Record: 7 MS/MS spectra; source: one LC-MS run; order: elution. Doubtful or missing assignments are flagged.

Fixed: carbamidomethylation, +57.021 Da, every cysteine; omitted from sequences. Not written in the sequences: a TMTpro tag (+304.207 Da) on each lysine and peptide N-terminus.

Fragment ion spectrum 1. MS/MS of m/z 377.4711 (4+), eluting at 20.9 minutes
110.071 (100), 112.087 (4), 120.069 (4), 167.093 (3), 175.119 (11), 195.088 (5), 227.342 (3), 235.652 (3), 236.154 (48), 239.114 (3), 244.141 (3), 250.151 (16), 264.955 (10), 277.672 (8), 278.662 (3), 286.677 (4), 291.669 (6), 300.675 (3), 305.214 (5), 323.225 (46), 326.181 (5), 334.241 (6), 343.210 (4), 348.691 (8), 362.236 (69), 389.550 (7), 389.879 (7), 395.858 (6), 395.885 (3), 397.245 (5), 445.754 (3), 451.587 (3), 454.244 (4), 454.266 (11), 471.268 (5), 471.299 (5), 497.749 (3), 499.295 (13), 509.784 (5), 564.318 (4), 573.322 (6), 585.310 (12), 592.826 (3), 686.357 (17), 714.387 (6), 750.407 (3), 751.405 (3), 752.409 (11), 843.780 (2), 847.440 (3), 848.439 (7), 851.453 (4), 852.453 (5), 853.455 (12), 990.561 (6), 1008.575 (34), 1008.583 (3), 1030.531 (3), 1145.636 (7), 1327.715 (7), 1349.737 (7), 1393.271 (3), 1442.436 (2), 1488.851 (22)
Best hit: GHTGRDQK
Certainty: 80%
Identified fragments:
| m/z | ion |
|---|---|
| 110.071 | immonium H |
| 112.087 | immonium R-NH3 |
| 239.114 | int HT |
| 250.151 | b2++ |
| 291.669 | b3-H2O++ |
| 300.675 | b3++ |
| 305.214 | whole tag |
| 334.241 | a1 |
| 362.236 | b1 |
| 445.754 | y5-NH3++ |
| 454.266 | y5++ |
| 471.299 | a2 |
| 499.295 | b2 |
| 564.318 | y7-H2O++ |
| 573.322 | y7++ |
| 990.561 | y6-H2O |
| 1008.575 | y6 |
| 1145.636 | y7 |

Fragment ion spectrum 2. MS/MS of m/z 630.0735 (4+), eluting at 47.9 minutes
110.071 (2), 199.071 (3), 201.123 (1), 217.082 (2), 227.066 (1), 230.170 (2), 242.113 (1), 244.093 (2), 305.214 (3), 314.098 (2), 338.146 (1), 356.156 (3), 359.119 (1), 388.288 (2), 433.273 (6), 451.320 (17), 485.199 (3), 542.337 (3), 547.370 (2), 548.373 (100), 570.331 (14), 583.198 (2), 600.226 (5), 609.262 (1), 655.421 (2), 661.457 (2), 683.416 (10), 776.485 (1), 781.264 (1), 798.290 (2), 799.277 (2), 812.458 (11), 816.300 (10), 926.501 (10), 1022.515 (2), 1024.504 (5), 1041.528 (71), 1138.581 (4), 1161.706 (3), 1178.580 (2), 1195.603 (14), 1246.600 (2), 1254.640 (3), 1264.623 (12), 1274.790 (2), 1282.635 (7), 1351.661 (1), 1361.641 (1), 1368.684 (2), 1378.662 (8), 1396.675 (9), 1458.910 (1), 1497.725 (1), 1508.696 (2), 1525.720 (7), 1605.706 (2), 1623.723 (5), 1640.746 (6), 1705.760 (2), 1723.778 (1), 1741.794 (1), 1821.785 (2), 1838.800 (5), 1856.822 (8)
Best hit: QHLENDPGSNEDTDIPK
Certainty: 99%
Chemical formula: C94[13C]14H171N25[15N]4O39 | Intensity explained: 88% | Protein match: Thioredoxin-like protein 1 (Txnl1, Q920J4)
Identified fragments:
| m/z | ion |
|---|---|
| 110.071 | immonium H |
| 199.071 | int DT-H2O |
| 217.082 | int DT |
| 242.113 | int PGS |
| 244.093 | int EN |
| 305.214 | whole tag |
| 356.156 | int PGSN |
| 359.119 | int END |
| 433.273 | b1 |
| 451.320 | y1 |
| 485.199 | int PGSNE |
| 542.337 | a2 |
| 548.373 | y2 |
| 570.331 | b2 |
| 600.226 | int PGSNED |
| 655.421 | a3 |
| 661.457 | y3 |
| 683.416 | b3 |
| 776.485 | y4 |
| 812.458 | b4 |
| 926.501 | b5 |
| 1024.504 | b6-NH3 |
| 1041.528 | b6 |
| 1138.581 | b7 |
| 1178.580 | b8-NH3 |
| 1195.603 | b8 |
| 1254.640 | a9 |
| 1264.623 | b9-H2O |
| 1282.635 | b9 |
| 1368.684 | a10 |
| 1378.662 | b10-H2O |
| 1396.675 | b10 |
| 1497.725 | a11 |
| 1508.696 | b11-NH3 |
| 1525.720 | b11 |
| 1623.723 | b12-NH3 |
| 1640.746 | b12 |
| 1723.778 | b13-H2O |
| 1741.794 | b13 |
| 1838.800 | b14-H2O |
| 1856.822 | b14 |

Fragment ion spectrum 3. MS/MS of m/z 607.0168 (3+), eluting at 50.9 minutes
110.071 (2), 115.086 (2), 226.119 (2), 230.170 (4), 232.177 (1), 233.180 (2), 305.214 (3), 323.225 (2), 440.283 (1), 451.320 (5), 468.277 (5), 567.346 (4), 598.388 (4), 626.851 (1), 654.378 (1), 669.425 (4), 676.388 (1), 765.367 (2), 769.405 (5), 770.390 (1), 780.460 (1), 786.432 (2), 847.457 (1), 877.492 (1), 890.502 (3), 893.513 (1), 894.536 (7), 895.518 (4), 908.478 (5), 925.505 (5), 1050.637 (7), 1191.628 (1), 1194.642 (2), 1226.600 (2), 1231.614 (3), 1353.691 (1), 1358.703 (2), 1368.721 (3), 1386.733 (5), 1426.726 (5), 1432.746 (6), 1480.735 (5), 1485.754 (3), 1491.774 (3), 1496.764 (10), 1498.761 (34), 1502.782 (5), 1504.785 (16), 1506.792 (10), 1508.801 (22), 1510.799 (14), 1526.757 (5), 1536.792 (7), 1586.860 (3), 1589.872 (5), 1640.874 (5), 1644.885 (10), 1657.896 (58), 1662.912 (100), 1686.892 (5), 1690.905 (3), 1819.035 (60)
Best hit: YVSDRPQAFK
Certainty: 90%
Chemical formula: C71[13C]14H133N17[15N]4O22 | Intensity explained: 25%
Identified fragments:
| m/z | ion |
|---|---|
| 305.214 | whole tag |
| 440.283 | a1 |
| 451.320 | y1 |
| 468.277 | b1 |
| 567.346 | b2 |
| 598.388 | y2 |
| 626.851 | y8++ |
| 654.378 | b3 |
| 669.425 | y3 |
| 676.388 | y9++ |
| 769.405 | b4 |
| 780.460 | y4-NH3 |
| 894.536 | y5 |
| 908.478 | b5-NH3 |
| 925.505 | b5 |
| 1050.637 | y6 |
| 1368.721 | b9 |
| 1819.035 | parent |

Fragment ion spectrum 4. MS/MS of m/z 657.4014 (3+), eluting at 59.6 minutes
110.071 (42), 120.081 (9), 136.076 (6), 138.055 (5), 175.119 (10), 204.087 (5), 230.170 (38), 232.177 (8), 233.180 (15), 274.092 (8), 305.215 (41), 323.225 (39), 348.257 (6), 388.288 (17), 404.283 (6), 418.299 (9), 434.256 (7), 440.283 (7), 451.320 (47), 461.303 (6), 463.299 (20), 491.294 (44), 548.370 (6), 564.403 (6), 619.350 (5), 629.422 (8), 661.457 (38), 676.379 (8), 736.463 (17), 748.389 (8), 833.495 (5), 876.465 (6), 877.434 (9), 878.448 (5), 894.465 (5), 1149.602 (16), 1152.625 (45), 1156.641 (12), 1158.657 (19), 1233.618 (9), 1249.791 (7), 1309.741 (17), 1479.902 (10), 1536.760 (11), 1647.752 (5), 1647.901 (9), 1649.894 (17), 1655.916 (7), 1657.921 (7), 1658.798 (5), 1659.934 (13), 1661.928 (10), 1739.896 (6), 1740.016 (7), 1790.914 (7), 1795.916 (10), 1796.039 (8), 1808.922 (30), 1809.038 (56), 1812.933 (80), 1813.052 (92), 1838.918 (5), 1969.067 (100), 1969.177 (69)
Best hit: WQEEKPLK
Certainty: 99%
Chemical formula: C73[13C]21H151N15[15N]6O23 | Intensity explained: 20%
Identified fragments:
| m/z | ion |
|---|---|
| 305.215 | whole tag |
| 451.320 | y1 |
| 463.299 | a1 |
| 491.294 | b1 |
| 564.403 | y2 |
| 619.350 | b2 |
| 661.457 | y3 |
| 748.389 | b3 |
| 877.434 | b4 |
| 1309.741 | b5 |
| 1479.902 | y7 |

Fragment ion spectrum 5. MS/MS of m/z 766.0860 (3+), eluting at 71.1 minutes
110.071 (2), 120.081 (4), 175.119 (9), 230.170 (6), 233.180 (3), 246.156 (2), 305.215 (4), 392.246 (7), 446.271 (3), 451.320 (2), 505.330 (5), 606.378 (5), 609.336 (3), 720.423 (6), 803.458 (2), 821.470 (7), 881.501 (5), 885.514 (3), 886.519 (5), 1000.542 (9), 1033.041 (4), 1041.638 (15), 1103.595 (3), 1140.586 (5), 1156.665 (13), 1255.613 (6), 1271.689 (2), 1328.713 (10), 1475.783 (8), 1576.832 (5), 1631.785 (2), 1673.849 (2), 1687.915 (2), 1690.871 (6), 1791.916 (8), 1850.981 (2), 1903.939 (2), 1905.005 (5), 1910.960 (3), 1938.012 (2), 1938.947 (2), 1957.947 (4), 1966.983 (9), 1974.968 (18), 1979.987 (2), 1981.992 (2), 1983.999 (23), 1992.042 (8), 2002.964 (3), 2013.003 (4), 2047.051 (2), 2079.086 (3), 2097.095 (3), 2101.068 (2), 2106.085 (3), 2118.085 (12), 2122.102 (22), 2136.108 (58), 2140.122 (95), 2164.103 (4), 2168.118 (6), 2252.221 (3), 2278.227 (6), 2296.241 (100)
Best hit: SLTNTFGDDKYSLAR
Certainty: 99%
Chemical formula: C89[13C]14H164N22[15N]4O32 | Intensity explained: 42% | Protein match: DIS3-like exonuclease 2 (Dis3l2, A0A0G2K6W6)
Identified fragments:
| m/z | ion |
|---|---|
| 120.081 | immonium F |
| 175.119 | y1 |
| 246.156 | y2 |
| 305.215 | whole tag |
| 392.246 | b1 |
| 446.271 | y4 |
| 505.330 | b2 |
| 606.378 | b3 |
| 609.336 | y5 |
| 720.423 | b4 |
| 803.458 | b5-H2O |
| 821.470 | b5 |
| 1041.638 | y6 |
| 1140.586 | b8 |
| 1156.665 | y7 |
| 1255.613 | b9 |
| 1271.689 | y8 |
| 1328.713 | y9 |
| 1475.783 | y10 |
| 1576.832 | y11 |
| 1673.849 | y12-NH3 |
| 1687.915 | b10 |
| 1690.871 | y12 |
| 1791.916 | y13 |
| 1850.981 | b11 |
| 1905.005 | y14 |
| 1938.012 | b12 |
| 2296.241 | parent |

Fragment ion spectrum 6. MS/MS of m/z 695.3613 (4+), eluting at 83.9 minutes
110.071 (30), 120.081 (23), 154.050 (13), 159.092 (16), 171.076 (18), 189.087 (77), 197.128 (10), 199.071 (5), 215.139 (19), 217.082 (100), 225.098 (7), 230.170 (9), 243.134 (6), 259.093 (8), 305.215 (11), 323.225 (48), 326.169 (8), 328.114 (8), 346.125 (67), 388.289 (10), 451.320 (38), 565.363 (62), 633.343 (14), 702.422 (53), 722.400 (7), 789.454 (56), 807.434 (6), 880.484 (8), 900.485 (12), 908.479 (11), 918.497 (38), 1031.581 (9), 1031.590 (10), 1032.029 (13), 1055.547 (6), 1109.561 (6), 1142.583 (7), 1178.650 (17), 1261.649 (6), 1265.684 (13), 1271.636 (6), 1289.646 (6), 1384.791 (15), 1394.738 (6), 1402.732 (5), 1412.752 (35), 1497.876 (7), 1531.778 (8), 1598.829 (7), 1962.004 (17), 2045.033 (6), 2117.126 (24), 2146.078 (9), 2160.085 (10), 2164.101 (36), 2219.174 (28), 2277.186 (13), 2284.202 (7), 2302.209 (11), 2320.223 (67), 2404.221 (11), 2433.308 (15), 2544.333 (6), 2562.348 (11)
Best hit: SEEITTGSAWFSFLESHNK
Certainty: 99%
Chemical formula: C113[13C]14H190N26[15N]4O39 | Intensity explained: 36% | Protein match: Astrocytic phosphoprotein PEA-15 (Pea15, Q5U318)
Identified fragments:
| m/z | ion |
|---|---|
| 110.071 | immonium H |
| 120.081 | immonium F |
| 159.092 | immonium W |
| 305.215 | whole tag |
| 451.320 | y1 |
| 565.363 | y2 |
| 633.343 | y8++ |
| 702.422 | y3 |
| 789.454 | y4 |
| 900.485 | y5-H2O |
| 918.497 | y5 |
| 1031.581 | y6 |
| 1109.561 | b8 |
| 1178.650 | y7 |
| 1265.684 | y8 |
| 1394.738 | y9-H2O |
| 1412.752 | y9 |
| 1598.829 | y10 |

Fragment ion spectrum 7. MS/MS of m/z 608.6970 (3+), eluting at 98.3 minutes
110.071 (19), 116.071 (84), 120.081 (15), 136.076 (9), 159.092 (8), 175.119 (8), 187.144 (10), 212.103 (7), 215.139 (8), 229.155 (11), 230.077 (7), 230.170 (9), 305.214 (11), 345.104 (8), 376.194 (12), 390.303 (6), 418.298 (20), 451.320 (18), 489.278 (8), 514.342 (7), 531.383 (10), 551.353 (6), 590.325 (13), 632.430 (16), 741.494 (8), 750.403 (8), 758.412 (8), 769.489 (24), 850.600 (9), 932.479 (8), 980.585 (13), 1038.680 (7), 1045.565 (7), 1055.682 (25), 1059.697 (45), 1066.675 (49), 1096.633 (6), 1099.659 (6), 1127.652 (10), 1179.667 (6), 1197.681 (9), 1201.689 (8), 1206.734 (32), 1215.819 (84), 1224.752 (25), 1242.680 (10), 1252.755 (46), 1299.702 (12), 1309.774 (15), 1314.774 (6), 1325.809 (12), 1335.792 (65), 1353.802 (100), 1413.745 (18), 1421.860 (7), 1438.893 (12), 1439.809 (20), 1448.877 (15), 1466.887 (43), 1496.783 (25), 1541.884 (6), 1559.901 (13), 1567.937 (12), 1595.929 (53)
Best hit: IKSEWTLELP
Certainty: 99%
Chemical formula: C73[13C]14H140N14[15N]4O23 | Intensity explained: 50%
Identified fragments:
| m/z | ion |
|---|---|
| 116.071 | y1 |
| 159.092 | immonium W |
| 187.144 | int TL-CO |
| 215.139 | int TL |
| 229.155 | y2 |
| 305.214 | whole tag |
| 390.303 | a1 |
| 418.298 | b1 |
| 758.412 | y6 |
| 850.600 | b2 |
| 1038.680 | a4 |
| 1066.675 | b4 |
| 1224.752 | a5 |
| 1252.755 | b5 |
| 1325.809 | a6 |
| 1335.792 | b6-H2O |
| 1353.802 | b6 |
| 1438.893 | a7 |
| 1448.877 | b7-H2O |
| 1466.887 | b7 |
| 1567.937 | a8 |
| 1595.929 | b8 |

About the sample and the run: Source organism: Rattus norvegicus. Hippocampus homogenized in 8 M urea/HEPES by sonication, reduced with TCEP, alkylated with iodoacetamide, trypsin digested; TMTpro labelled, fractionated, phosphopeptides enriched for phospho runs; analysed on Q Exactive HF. Conditions of this sample: material: hippocampus; time: young adult (8 weeks old at start); tmt mix: ethanol gavage and water gavage rats; fraction: 9. The peptides result from digestion with trypsin. Acquisition instrument: Q Exactive HF.